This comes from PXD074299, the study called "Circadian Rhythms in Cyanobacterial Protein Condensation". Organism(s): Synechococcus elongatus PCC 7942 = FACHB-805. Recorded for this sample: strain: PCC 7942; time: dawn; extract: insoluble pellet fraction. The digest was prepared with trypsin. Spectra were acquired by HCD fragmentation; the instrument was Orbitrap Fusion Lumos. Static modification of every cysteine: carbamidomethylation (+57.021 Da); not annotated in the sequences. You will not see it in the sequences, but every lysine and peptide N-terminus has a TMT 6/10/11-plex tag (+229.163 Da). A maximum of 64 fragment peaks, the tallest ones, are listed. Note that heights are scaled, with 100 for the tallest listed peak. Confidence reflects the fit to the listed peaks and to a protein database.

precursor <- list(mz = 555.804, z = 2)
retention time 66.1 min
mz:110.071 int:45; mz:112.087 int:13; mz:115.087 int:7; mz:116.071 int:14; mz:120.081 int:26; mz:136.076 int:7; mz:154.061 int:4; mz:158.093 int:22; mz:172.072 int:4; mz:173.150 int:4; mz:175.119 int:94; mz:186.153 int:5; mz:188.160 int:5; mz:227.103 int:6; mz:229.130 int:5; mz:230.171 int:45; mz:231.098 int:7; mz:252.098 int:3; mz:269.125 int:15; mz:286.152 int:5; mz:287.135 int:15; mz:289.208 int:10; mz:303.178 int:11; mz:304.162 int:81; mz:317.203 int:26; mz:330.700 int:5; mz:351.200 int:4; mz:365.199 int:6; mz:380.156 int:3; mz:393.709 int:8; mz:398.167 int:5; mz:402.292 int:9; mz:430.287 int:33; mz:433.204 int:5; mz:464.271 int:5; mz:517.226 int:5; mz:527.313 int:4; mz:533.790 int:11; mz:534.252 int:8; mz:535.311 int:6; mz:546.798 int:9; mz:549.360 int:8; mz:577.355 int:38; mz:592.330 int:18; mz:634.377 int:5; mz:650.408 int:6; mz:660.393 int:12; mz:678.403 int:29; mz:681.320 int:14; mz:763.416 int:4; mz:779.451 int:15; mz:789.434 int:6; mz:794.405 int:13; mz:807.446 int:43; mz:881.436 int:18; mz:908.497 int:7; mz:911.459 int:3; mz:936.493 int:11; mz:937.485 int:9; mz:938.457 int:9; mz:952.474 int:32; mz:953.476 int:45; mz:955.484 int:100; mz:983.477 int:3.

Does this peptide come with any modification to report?
No.

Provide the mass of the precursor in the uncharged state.
1109.593 Da, calculated as (m/z − 1.00728) × 2.

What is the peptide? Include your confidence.
SLFTEER - 99%

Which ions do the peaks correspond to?
175.119 y1, 304.162 y2, 433.204 y3, 534.252 y4, 681.320 y5, 794.405 y6, 317.203 b1, 430.287 b2, 577.355 b3, 678.403 b4, 807.446 b5, 936.493 b6, 158.093 y1-17, 286.152 y2-18, 287.135 y2-17, 517.226 y4-17, 660.393 b4-18, 789.434 b5-18, 289.208 a1, 402.292 a2, 549.360 a3, 650.408 a4, 779.451 a5, 908.497 a6, 546.798 prec-18(2+), 231.098 int TE, 112.087 immonium R-17, 120.081 immonium F, 230.171 intact tag, 937.485 b6 iso1

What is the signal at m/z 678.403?
At m/z 678.403 the ion is b4, which denotes the first 4 residues (SLFT), charge 1+.

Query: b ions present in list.
b1, b2, b3, b4, b5 and b6.

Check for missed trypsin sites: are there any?
Zero missed sites.

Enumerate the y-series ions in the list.
y1, y2, y3, y4, y5 and y6.